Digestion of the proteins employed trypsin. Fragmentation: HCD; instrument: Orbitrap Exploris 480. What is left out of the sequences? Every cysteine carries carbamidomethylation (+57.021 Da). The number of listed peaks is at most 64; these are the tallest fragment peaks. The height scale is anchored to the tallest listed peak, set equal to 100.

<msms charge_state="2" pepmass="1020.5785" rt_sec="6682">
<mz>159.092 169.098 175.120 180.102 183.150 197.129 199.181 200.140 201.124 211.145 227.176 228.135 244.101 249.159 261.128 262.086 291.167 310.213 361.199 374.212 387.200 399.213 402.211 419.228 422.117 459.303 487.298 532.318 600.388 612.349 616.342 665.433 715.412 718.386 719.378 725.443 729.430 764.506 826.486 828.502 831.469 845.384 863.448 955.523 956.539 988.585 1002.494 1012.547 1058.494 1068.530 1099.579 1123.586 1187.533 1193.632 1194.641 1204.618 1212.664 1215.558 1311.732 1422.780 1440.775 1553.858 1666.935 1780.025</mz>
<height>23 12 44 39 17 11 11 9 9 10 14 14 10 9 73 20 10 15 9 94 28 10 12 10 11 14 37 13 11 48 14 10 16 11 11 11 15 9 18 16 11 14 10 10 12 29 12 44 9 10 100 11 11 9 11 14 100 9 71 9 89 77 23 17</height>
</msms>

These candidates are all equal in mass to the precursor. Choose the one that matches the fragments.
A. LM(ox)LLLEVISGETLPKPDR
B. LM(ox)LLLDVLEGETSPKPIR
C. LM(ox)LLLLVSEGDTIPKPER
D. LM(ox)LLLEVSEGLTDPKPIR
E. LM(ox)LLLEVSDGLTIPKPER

A, sequence LM(ox)LLLEVISGETLPKPDR. Matched b and y fragment ions: 19 for A, 10 for B, 11 for C, 15 for D and 13 for E.

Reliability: 0.99
Peak annotations: 175.120 y1; 183.150 internal LP-CO; 197.129 b2-CH4SO; 199.181 internal LL-CO; 201.124 internal IS; 211.145 internal LP; 227.176 internal LL; 261.128 b2; 310.213 b3-CH4SO; 374.212 b3; 387.200 y3; 459.303 a4; 487.298 b4; 600.388 b5; 612.349 y5; 729.430 b6; 826.486 y7; 828.502 b7; 955.523 y8; 988.585 precursor-CH4SO++; 1012.547 y9; 1099.579 y10; 1194.641 y11-H2O; 1212.664 y11; 1311.732 y12; 1440.775 y13; 1553.858 y14; 1666.935 y15; 1780.025 y16